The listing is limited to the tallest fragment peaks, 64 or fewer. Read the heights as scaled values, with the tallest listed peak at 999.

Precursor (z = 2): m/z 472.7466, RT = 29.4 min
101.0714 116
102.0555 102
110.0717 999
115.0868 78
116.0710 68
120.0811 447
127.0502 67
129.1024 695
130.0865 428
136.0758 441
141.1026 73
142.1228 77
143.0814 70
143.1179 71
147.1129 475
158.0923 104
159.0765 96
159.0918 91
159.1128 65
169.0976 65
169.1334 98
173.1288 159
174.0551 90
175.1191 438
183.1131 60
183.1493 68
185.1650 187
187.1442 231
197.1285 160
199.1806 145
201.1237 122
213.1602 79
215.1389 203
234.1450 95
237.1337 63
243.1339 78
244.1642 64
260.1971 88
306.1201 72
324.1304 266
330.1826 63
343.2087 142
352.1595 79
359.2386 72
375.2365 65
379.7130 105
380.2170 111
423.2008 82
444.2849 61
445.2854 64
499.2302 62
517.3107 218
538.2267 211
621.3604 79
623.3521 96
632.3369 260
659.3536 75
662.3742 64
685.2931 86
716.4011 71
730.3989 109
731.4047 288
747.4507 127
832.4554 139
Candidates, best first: {"DAHVDFLK": 0.99}
Modified residues: none
Formula: C43H65N11O13
Bond coverage: 6 of 7
From protein: Integrator complex subunit 13 (INTS13, Q9NVM9)
Order not fixed by the main ion series: D1-A2
Marked peaks:
* 110.0717 = immonium H
* 120.0811 = immonium F
* 129.1024 = y1-H2O
* 130.0865 = y1-NH3
* 147.1129 = y1
* 159.0765 = a2
* 260.1971 = y2
* 306.1201 = b3-H2O
* 324.1304 = b3
* 352.1595 = int(HVD)
* 379.7130 = y6++
* 423.2008 = b4
* 499.2302 = int(HVDF)
* 538.2267 = b5
* 621.3604 = y5
* 685.2931 = b6

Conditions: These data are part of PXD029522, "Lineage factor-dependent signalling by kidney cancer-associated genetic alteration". Sample origin: Homo sapiens. Sample details: material: cells; health: clear cell renal cell carcinoma; treatment: anti-PAX8 pull-down. The peptides result from digestion with trypsin. Measured on Q Exactive (HCD).